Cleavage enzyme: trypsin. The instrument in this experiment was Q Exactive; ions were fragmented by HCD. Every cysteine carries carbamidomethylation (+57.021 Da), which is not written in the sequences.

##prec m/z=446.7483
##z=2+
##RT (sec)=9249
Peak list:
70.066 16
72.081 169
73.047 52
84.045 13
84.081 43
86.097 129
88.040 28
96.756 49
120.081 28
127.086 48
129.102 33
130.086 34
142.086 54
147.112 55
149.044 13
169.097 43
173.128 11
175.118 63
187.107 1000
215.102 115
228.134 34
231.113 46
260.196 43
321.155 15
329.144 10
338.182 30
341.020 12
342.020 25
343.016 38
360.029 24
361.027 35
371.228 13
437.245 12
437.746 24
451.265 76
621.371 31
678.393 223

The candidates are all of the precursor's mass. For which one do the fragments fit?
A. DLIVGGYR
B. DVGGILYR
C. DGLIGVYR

The peptide is DVGGILYR (B). The matched b and y ions number 2 for A, 7 for B and 3 for C.

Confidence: 99%
Explained peaks: imm(V) 72.081, imm(L/I) 86.097, a1 88.040, y1 175.118, a2 187.107, b2 215.102, internal-GGI 228.134, y2-NH3 321.155, b4 329.144, y2 338.182, parent-H2O^2+ 437.746, y3 451.265, y5 621.371, y6 678.393